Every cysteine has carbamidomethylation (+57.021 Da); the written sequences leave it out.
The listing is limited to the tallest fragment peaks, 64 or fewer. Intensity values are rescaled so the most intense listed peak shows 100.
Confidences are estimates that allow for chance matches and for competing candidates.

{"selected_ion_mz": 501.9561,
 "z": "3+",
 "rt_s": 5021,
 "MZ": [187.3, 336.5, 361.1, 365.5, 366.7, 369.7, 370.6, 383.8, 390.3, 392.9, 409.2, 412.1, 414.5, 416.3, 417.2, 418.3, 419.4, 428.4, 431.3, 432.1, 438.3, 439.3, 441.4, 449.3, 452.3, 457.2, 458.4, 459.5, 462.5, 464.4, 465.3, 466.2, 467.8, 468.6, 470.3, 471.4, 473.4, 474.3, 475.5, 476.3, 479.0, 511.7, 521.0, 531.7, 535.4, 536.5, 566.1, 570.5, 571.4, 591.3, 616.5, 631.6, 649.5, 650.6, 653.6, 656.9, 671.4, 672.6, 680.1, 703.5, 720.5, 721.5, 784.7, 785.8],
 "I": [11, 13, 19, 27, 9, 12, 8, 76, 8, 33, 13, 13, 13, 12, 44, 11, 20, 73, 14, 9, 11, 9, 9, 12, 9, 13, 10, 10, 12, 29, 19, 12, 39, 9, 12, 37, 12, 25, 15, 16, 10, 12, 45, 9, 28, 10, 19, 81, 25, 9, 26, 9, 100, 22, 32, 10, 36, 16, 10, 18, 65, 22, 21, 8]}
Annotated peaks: 464.4 y(4) | 535.4 y(5) | 649.5 y(6) | 720.5 y(7) | 361.1 y(7) 2+ | 417.2 y(8) 2+ | 467.8 y(9) 2+ | 631.6 y(12) 2+ | 471.4 b(4) | 671.4 b(6) | 336.5 b(6) 2+ | 392.9 b(7) 2+ | 428.4 b(8) 2+ | 521.0 b(10) 2+ | 570.5 b(5) or b(11) 2+ | 536.5 y(5) M+1 | 650.6 y(6) M+1 | 672.6 b(6) M+1 | 721.5 y(7) M+1
Interpretation: NKDIVTIANAVFAK
P(correct): 99%
PTMs: none; Calculated monoisotopic mass: 1502.8457 Da; Precursor error: +0.5 ppm; Explained intensity: 52%; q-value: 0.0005; Protein: Serpin family E member 2 (SERPINE2, A0A8V1ACC3); Position in protein: 166-179; Organism: Gallus gallus; Order not shown by the fragments: N1-K2, D3-I4, V11-K14

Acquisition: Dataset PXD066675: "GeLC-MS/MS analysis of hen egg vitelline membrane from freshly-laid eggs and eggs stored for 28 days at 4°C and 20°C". The sample was prepared from Gallus gallus. The sample: strain: Lohmann Tradition laying hens; material: egg vitelline membrane; time: 0 days (freshly laid); treatment: none (freshly laid). For digestion, trypsin was used. Spectra were acquired on LTQ Orbitrap Velos. Fragment m/z values are accurate only to about 0.5.